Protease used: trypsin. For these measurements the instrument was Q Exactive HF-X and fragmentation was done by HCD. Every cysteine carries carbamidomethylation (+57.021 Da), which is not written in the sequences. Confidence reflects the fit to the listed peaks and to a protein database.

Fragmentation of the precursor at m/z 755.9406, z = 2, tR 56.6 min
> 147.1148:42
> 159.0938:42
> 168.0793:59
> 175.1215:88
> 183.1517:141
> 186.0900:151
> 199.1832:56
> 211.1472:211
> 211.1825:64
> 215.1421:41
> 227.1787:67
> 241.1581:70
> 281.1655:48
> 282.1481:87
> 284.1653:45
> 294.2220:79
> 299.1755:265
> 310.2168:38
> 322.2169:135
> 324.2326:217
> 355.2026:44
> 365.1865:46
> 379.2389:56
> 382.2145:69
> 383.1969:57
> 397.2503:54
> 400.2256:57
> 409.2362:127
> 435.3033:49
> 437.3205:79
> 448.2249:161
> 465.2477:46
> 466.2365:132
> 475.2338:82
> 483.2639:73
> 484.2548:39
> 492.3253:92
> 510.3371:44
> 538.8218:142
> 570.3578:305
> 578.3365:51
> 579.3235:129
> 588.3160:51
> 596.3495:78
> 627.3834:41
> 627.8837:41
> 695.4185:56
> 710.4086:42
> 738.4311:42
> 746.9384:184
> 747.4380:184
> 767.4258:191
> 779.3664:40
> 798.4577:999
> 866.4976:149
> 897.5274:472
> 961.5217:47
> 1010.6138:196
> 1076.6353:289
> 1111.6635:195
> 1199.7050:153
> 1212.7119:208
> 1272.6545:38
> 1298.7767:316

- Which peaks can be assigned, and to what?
  175.1215: y1
475.2338: y5
588.3160: y6
798.4577: y8
897.5274: y9
1010.6138: y10
1111.6635: y11
1212.7119: y12
186.0900: b2
299.1755: b3
400.2256: b4
168.0793: b2-H2O
281.1655: b3-H2O
282.1481: b3-NH3
382.2145: b4-H2O
383.1969: b4-NH3
483.2639: b5-H2O
596.3495: b6-H2O
695.4185: b7-H2O
746.9384: precursor-H2O^2+
183.1517: int. PI-CO
199.1832: int. II-CO
211.1472: int. PI
215.1421: int. LT
227.1787: int. II
310.2168: int. IVP
324.2326: int. PII
747.4380: precursor-H2O^2+ M+1

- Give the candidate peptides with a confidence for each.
  QGLTTIVPIIGGGER 0.90

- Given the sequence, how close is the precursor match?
  The calculated m/z is 755.9330, so the error is +10.0 ppm.